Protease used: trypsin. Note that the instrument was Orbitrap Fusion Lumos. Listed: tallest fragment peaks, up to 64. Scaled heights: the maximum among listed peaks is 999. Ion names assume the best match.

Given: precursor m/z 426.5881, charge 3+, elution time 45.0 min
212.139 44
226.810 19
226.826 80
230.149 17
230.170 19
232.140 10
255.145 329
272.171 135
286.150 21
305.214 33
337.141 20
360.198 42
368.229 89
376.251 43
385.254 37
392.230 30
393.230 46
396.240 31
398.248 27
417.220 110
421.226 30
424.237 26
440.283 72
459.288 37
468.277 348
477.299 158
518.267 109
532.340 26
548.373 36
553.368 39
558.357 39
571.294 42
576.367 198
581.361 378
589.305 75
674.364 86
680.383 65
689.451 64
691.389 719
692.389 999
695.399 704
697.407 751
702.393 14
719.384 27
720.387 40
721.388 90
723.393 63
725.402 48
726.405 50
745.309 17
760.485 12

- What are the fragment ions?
  232.140 y2 +GR, 360.198 y4 +GA, 417.220 y5 +G, 518.267 y6 +T, 589.305 y7 +A, 702.393 y8 +L, 376.251 b1 +[TMTpro]-A, 477.299 b2 +T, 576.367 b3 +V, 689.451 b4 +L, 760.485 b5 +A, 286.150 y3-NH3, 571.294 y7-H2O, 392.230 y9-H2O^2, 459.288 b2-H2O, 558.357 b3-H2O, 548.373 a3, 305.214 intact tag

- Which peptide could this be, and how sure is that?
  1) [TMTpro]-ATVLATGGAGR [almost certain]

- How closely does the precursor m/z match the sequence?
  Error +0.1 ppm vs. calculated m/z 426.5881.

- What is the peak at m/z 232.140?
  The m/z 232.140 peak is y2, meaning the last 2 residues (GR), charge 1+.